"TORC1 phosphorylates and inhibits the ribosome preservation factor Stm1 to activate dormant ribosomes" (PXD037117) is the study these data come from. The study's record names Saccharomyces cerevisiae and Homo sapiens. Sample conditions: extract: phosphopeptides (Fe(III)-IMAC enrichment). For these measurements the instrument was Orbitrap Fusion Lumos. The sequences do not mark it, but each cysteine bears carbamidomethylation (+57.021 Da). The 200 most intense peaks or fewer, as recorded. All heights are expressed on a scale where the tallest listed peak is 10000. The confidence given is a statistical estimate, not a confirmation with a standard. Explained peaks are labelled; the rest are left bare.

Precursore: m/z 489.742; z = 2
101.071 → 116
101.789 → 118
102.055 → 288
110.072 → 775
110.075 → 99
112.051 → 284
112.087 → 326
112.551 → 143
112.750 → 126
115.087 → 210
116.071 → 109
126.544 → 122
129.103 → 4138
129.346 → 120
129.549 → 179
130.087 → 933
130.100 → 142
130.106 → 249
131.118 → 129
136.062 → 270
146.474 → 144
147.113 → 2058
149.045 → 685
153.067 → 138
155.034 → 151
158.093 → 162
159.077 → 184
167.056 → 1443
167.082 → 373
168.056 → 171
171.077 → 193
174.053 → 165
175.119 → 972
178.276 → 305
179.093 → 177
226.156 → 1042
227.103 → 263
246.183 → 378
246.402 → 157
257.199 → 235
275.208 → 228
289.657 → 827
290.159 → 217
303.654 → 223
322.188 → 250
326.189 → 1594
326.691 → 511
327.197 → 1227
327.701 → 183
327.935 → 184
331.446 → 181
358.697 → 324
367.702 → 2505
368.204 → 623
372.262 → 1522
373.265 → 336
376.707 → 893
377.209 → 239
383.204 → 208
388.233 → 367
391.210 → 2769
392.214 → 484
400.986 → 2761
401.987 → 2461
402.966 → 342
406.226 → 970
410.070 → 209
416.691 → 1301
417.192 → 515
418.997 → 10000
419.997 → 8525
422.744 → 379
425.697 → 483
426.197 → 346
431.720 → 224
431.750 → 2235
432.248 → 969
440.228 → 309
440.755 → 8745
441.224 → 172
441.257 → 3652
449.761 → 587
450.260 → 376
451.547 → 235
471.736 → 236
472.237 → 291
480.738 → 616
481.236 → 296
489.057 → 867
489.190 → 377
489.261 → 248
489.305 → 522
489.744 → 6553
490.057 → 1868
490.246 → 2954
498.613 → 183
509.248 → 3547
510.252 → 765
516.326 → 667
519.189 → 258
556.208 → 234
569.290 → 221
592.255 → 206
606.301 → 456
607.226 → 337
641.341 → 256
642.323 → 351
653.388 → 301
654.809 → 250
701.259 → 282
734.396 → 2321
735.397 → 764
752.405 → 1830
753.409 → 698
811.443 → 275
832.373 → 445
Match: no confident match